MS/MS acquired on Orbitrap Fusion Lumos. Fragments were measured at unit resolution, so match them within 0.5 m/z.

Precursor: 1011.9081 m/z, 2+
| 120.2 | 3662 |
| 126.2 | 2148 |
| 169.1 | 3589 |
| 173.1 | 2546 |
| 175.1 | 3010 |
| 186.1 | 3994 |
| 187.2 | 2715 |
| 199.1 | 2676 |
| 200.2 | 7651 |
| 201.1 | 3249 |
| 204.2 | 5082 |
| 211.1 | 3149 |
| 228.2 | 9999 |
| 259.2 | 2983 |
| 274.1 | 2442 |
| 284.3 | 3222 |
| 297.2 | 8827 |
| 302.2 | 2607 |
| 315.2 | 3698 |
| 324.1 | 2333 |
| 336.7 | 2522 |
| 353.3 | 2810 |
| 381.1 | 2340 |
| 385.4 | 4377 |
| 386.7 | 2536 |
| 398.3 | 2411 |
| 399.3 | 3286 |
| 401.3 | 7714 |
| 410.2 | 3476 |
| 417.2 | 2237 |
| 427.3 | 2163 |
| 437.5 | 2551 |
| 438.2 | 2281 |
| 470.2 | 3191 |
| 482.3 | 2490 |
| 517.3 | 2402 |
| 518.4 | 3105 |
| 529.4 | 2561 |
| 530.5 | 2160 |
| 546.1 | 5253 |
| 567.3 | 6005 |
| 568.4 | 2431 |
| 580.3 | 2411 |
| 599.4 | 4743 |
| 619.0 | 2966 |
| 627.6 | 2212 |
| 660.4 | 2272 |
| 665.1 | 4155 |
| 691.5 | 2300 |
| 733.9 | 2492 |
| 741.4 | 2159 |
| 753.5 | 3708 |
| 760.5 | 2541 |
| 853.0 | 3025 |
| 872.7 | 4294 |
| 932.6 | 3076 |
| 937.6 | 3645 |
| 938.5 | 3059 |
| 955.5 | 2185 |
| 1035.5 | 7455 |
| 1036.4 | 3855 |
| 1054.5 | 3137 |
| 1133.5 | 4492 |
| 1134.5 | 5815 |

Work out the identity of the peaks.
175.1: y_1
401.3: y_3
1133.5: y_9
228.2: b_2
315.2: b_3
529.4: b_5
470.2: y_4-H3PO4
1035.5: y_9-H3PO4
518.4: y_9-H3PO4^2
1134.5: y_10-H3PO4
297.2: b_3-H2O
410.2: b_4-H2O
200.2: a_2
567.3: y_9^2 or y_5-H3PO4
120.2: Imm-F
1036.4: y_9-H3PO4+i

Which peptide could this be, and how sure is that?
1. NLSLTDFVGDES[Phospho]PS[Phospho]PER	probable

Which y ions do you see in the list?
y1, y3 and y9.

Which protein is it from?
Protein prune homolog 2 (PRUNE2, Q8WUY3), residues 584 to 600.

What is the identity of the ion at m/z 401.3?
The peak at m/z 401.3 is assigned to y_3, which represents the last 3 residues (PER), charge 1+.